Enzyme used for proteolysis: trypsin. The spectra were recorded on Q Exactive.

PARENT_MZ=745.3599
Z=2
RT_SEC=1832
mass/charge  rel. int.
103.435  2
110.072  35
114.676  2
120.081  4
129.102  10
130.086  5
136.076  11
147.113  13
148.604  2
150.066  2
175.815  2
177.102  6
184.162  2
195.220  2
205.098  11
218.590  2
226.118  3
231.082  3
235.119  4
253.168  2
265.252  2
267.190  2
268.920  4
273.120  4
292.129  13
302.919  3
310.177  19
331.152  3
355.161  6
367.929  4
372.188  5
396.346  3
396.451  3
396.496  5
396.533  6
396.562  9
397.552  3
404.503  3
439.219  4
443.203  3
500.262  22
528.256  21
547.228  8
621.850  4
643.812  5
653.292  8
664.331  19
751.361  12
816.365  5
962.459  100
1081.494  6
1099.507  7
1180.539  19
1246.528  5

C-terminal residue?
Lysine, K.

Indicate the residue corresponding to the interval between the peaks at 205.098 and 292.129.
A residue mass of 87.032, that of serine (S), matches the observed gap of 87.031.

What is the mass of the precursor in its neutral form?
It is 1488.705 Da, since (m/z − 1.00728) × 2 gives that value.

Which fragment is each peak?
110.07: imm(H), 120.08: imm(F), 129.10: y1-18, 130.09: y1-17, 136.08: imm(Y), 147.11: y1, 177.10: a2, 205.10: b2, 226.12: int PQ, 235.12: int HP, 292.13: b3, 310.18: y2, 355.16: int PQE, 439.22: y3, 500.26: a5, 528.26: b5, 653.29: int PNSPQE, 664.33: y5, 751.36: y6, 962.46: y8, 1180.54: b11

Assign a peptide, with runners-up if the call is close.
GFSVHPNSPQEYK
Confidence: near certain, 99%
Other contenders: none

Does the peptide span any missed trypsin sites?
Zero missed sites.

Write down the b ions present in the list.
b2, b3, b5 and b11.

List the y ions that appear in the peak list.
y1, y2, y3, y5, y6 and y8.

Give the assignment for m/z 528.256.
What appears at m/z 528.256 is b5, namely the first 5 residues (GFSVH), charge 1+.